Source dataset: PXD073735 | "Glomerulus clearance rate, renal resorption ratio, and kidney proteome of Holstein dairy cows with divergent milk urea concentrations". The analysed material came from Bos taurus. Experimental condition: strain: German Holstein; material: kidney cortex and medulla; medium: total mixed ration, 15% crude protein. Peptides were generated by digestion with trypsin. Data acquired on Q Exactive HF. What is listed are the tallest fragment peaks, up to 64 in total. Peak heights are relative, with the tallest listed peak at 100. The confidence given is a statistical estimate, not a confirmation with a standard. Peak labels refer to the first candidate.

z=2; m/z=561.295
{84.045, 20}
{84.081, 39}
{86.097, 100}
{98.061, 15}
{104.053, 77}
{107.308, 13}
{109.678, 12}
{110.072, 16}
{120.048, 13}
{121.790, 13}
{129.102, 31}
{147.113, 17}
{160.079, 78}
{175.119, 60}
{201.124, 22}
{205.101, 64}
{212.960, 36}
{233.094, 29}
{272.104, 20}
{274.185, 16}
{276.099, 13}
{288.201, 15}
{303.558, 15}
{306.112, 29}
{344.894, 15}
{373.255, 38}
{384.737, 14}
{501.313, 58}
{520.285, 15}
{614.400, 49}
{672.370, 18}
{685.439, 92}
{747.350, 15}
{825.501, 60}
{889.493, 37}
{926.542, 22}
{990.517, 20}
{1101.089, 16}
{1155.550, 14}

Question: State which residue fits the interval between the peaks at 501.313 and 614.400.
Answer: The gap is 113.087, which matches leucine or isoleucine (L/I), residue mass 113.084.

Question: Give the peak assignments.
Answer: 175.119 = y1 | 274.185 = y2 | 373.255 = y3 | 501.313 = y4 | 614.400 = y5 | 685.439 = y6 | 889.493 = y8 | 233.094 = b2 | 926.542 = y9-CH4SO | 272.104 = b3-H2O | 205.101 = a2 | 276.099 = int GM(+15.99)A | 306.112 = int TGM(+15.99) | 84.045 = imm. Q-NH3 | 86.097 = imm. L/I | 104.053 = imm. M

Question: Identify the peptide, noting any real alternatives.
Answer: MTGM(+15.99)ALQVVR, almost certain

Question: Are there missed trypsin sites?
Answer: No site was missed.

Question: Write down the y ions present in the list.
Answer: y1, y2, y3, y4, y5, y6 and y8.

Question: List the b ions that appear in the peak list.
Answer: b2.

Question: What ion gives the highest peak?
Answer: m/z 86.097 is due to imm. L/I, that is, the immonium ion of leucine or isoleucine.